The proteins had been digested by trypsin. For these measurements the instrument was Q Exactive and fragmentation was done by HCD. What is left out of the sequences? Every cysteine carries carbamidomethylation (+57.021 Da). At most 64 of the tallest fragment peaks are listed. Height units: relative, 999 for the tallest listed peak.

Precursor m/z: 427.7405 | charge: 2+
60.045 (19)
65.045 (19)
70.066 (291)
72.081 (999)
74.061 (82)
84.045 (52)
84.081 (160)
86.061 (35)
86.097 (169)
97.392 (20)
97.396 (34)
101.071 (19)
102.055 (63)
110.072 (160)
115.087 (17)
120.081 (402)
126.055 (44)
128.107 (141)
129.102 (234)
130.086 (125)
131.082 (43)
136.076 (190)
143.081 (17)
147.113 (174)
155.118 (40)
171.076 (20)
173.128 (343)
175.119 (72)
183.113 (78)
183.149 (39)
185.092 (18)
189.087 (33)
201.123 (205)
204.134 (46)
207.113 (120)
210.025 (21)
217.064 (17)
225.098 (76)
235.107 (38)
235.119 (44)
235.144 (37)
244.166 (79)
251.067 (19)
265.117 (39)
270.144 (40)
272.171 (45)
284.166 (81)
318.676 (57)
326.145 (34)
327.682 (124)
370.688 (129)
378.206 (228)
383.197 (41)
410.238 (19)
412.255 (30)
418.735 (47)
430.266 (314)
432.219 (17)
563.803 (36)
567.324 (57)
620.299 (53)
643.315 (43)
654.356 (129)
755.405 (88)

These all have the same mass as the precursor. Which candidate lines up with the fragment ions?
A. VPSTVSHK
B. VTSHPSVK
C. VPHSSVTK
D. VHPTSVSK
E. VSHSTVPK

B
Matched b and y ions: 4 for A, 9 for B, 3 for C, 3 for D and 4 for E.

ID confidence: high, 98%
Matched peaks: y1 147.113, y4 430.266, y5 567.324, y5++ 284.166, y6 654.356, y6++ 327.682, y7 755.405, y7++ 378.206, b2 201.123, y1-H2O 129.102, y1-NH3 130.086, y4-H2O 412.255, y6-H2O++ 318.676, b2-H2O 183.113, b3-H2O 270.144, a2 173.128, parent-H2O++ 418.735, int(TS-H2O) 171.076, int(PS) 185.092, int(TS) 189.087, int(SH) 225.098, int(HP) 235.119, int(TSH) 326.145, imm(S) 60.045, imm(P) 70.066, imm(V) 72.081, imm(T) 74.061, imm(K-NH3) 84.081, imm(H) 110.072